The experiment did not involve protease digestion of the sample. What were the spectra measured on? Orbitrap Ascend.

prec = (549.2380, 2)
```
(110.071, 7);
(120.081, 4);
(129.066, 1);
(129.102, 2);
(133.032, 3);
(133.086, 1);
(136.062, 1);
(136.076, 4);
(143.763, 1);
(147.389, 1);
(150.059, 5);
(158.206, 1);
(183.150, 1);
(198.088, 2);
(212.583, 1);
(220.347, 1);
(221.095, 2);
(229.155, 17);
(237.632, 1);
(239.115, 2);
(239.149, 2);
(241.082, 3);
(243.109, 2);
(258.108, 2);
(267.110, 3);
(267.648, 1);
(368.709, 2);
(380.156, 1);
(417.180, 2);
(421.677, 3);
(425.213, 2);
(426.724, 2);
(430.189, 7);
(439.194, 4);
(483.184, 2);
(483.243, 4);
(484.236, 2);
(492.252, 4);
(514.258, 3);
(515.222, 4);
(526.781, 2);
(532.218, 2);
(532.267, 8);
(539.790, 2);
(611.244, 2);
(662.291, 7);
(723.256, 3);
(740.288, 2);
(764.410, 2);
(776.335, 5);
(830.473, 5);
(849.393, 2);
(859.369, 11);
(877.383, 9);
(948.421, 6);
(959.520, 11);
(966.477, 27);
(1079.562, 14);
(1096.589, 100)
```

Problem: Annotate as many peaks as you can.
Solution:
150.059  y1
221.095  y2
515.222  b4
662.291  b5
776.335  b6
877.383  b7
439.194  b7++
948.421  b8
380.156  b6-NH3++
859.369  b7-H2O
430.189  b7-H2O++
849.393  a7
120.081  F immonium

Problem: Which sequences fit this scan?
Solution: REDNFNTAM, very high, 99%

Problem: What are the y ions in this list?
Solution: y1 and y2.

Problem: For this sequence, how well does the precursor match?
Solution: The error is +0.6 ppm relative to the theoretical m/z of 549.2377.

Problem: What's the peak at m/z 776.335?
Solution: m/z 776.335 = b6; the first 6 residues (REDNFN), charge 1+.